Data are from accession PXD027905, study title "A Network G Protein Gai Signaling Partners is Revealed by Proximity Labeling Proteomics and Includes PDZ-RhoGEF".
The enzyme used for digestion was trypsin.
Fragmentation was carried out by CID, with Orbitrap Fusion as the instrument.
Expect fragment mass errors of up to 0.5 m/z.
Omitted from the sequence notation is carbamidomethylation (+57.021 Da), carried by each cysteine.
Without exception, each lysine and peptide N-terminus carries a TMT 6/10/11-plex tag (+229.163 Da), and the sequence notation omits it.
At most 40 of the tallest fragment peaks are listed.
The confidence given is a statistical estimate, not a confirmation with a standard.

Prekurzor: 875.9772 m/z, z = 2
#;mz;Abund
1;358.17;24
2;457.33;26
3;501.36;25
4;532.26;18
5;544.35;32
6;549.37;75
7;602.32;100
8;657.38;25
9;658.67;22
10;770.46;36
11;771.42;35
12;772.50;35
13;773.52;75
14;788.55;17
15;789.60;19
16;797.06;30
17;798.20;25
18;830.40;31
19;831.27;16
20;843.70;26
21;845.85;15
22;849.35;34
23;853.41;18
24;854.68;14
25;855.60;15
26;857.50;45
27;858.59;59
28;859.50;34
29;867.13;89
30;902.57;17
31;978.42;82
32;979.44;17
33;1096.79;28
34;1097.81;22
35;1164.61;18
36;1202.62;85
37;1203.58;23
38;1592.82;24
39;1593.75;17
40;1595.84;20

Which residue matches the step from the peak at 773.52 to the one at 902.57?
The match is glutamate (E): gap 129.05, residue mass 129.04.

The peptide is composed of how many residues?
11 residues.

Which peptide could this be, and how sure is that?
KADEANDNLFR
Confidence in the match: very strong, 99%
Could also be: -

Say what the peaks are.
{"y4-NH3": 532.26, "b6++": 544.35, "y4": 549.37, "b7++": 602.32, "b3": 773.52, "y7": 849.35, "parent-H2O++": 867.13, "b4": 902.57, "y8": 978.42, "y8 iso1": 979.44, "y10": 1164.61, "b7": 1202.62, "b7 iso1": 1203.58}

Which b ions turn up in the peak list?
b3, b4, b6 and b7.

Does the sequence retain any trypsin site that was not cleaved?
Number missed: 1, directly after K1.

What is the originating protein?
Interferon-induced protein with tetratricopeptide repeats 2 (IFIT2, P09913), residues 325 to 335.